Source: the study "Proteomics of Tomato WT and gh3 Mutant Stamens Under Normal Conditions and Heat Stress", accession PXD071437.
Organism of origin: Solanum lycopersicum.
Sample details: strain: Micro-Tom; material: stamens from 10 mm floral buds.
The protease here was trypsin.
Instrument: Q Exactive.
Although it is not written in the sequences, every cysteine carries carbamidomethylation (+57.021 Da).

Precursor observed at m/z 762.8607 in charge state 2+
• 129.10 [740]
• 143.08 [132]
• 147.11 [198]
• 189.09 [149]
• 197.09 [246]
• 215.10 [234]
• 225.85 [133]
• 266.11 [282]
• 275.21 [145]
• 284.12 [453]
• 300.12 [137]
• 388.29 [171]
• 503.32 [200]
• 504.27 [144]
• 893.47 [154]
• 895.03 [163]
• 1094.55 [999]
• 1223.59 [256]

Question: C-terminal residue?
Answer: Lysine, symbol K.

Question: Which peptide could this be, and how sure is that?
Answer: [Acetyl]-ATSESNFNEDIKK
Reliability: very high

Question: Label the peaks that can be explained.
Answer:
y1-H2O: 129.10
y1: 147.11
TS internal: 189.09
b2-H2O: 197.09
b2: 215.10
y2: 275.21
b3-H2O: 284.12
y3: 388.29
y4: 503.32
y8^2: 504.27
y7: 893.47
y9: 1094.55
y10: 1223.59

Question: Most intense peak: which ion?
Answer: Identity of m/z 1094.55: y9 - the last 9 residues (SNFNEDIKK), charge 1+.

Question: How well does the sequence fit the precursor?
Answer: Expected m/z 762.8625; deviation -2.3 ppm.